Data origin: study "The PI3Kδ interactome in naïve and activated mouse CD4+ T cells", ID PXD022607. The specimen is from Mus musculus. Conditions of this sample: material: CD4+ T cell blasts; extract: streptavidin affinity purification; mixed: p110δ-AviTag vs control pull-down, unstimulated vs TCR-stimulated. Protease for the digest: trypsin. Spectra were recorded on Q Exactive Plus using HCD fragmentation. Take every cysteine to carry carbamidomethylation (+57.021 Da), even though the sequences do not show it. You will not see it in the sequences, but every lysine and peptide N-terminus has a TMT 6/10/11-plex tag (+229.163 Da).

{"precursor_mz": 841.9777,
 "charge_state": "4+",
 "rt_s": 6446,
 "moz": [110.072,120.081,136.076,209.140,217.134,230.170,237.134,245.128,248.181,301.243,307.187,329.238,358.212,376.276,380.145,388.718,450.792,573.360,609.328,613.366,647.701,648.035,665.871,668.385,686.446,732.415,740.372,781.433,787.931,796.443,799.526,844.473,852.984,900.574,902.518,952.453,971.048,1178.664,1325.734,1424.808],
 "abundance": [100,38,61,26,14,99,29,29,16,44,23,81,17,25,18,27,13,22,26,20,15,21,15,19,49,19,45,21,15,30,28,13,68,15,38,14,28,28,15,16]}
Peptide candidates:
1) VPFILTYDFVHVIQQGKTNNSEK (firm)
Modifications: only the fixed ones
Monoisotopic mass: 3363.8799 Da
Mass error: +0.5 ppm
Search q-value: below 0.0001
Residues the ladder does not order: P2-F3, Y7-D8, G16-E22
Matched peaks: 110.072 (immonium H) | 230.170 (cleaved tag) | 329.238 (b1) | 852.984 (y11(2+)) | 136.076 (immonium Y) | 686.446 (b4) | 301.243 (a1) | 902.518 (y12(2+)) | 120.081 (immonium F) | 796.443 (y10(2+)) | 237.134 (internal VH) | 245.128 (internal PF) | 1178.664 (b8) | 799.526 (b5) | 971.048 (y13(2+)) | 209.140 (internal VH-CO) | 376.276 (y1) | 573.360 (b3) | 648.035 (y13(3+) M+1) | 781.433 (b11(2+)) | 732.415 (y9(2+)) | 668.385 (y8(2+)) | 380.145 (internal TYD) | 358.212 (internal PFI) | 1424.808 (b10) | 647.701 (y13(3+)) | 900.574 (b6) | 787.931 (y10-NH3(2+)) | 1325.734 (b9) | 217.134 (internal PF-CO) | 844.473 (y11-NH3(2+))